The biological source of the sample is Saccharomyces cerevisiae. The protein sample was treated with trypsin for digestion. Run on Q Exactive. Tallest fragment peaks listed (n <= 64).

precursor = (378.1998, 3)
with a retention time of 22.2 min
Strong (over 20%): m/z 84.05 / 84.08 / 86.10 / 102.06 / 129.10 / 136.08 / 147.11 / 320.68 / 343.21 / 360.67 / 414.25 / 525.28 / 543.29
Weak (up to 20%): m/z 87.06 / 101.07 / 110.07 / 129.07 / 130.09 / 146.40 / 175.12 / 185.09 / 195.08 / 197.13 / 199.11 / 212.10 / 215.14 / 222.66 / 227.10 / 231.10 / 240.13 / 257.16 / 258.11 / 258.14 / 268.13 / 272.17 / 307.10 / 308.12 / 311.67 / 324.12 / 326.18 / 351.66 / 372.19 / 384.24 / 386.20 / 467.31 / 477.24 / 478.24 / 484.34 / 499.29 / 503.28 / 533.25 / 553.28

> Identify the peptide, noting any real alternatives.
KQELTEEQK
Reliability: 98%

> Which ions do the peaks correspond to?
84.05 = E-H2O immonium, 84.08 = K-NH3 immonium, 86.10 = L/I immonium, 101.07 = Q immonium, 102.06 = E immonium, 129.10 = y1-H2O, 130.09 = y1-NH3, 147.11 = y1, 185.09 = b3-NH3++, 240.13 = b2-NH3, 257.16 = b2, 258.14 = y2-NH3, 386.20 = b3, 499.29 = b4, 533.25 = y4

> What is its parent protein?
Plasma membrane iron permease (FTR1, P40088), residues 343 to 351.

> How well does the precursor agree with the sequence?
Against the calculated m/z of 378.1997, the error is +0.4 ppm.

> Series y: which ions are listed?
y1 and y4.

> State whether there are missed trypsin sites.
Yes, 1; the enzyme did not cut after K1.